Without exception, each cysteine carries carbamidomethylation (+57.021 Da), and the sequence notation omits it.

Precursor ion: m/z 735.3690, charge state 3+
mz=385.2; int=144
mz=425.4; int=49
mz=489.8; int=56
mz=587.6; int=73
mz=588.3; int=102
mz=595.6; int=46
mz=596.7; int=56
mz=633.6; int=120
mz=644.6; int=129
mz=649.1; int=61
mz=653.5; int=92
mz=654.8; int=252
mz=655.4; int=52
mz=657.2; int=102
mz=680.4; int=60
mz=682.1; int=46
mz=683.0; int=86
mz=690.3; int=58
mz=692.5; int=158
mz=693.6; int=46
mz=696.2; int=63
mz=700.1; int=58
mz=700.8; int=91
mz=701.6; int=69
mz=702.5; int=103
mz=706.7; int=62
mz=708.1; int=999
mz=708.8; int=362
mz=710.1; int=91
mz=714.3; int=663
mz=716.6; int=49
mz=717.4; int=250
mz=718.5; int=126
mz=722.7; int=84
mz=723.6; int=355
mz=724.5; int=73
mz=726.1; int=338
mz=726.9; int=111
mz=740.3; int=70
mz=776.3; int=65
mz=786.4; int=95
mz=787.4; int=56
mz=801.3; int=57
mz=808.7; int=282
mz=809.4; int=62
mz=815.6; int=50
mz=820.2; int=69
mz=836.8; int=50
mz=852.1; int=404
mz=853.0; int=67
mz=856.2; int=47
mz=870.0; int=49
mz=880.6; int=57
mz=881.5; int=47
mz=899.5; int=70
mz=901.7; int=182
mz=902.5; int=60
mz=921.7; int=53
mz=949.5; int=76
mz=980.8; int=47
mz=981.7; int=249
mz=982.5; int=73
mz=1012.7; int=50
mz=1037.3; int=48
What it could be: {"EICVSHNRPVLIEAM(ox)TYR": "99%"}
Calculated mass: 2203.0878 Da
Precursor mass error: -1.2 ppm
Explained intensity: 44%
Bonds covered: 10 of 17
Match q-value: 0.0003
Stretches of unproven order: R8-L11, A14-R18
Peak assignments: b3-H2O = 385.2 | b11++ = 653.5 | y16+++ = 654.8 | y5 = 657.2 | y11++ = 683.0 | y17+++ = 692.5 | b12-H2O++ = 700.8 | b6-H2O = 708.1 | b6 = 726.1 | y6 = 786.4 | y6 iso1 = 787.4 | y13++ = 808.7 | y14++ = 852.1 | y7 = 899.5 | y15++ = 901.7 | y16++ = 981.7

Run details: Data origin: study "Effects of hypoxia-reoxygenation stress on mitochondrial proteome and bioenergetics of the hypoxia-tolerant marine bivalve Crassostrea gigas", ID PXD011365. Material from Magallana gigas was analysed. Sample details: material: gill mitochondria; extract: phosphoprotein-enriched mitochondrial proteins. Protease: trypsin. Fragment tolerance: 0.5 m/z.